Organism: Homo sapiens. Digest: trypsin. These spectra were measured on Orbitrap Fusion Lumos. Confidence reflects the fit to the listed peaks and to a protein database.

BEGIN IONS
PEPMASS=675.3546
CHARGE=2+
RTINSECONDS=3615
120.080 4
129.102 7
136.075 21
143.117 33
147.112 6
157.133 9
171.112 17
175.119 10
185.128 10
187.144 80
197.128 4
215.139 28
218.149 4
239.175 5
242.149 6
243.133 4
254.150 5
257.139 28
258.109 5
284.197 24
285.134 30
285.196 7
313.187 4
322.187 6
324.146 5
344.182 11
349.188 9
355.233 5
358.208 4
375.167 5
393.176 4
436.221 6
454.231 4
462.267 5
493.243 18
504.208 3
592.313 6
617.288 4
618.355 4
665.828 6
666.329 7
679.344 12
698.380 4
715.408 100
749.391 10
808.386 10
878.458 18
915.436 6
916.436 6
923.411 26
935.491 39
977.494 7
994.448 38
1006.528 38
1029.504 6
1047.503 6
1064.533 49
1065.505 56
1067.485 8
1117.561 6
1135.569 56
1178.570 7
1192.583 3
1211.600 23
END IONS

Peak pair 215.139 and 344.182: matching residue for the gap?
The gap is 129.043, which matches glutamate (E), residue mass 129.043.

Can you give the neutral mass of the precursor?
Take the m/z, subtract 1.00728, multiply what remains by 2, and you get 1348.695 Da.

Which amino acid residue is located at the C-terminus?
Arginine (R)

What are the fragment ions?
* 175.119 = y1 +R
* 462.267 = y4 +LSS
* 618.355 = y6 +GV
* 715.408 = y7 +P
* 358.208 = y7++
* 935.491 = y9 +GY
* 1006.528 = y10 +A
* 1135.569 = y11 +E
* 215.139 = b2 +TI
* 344.182 = b3 +E
* 698.380 = y7-NH3
* 1117.561 = y11-H2O
* 197.128 = b2-H2O
* 454.231 = b5-H2O
* 617.288 = b6-H2O
* 187.144 = a2
* 243.133 = int. IE
* 254.150 = int. PGV
* 258.109 = int. EAG
* 375.167 = int. GYPG
* 136.075 = imm(Y)

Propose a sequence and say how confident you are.
TIEAGYPGVLSSR
Confidence: 0.99
Other contenders: nothing close

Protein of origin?
Retinaldehyde-binding protein 1 (RLBP1, P12271), residues 139 to 151.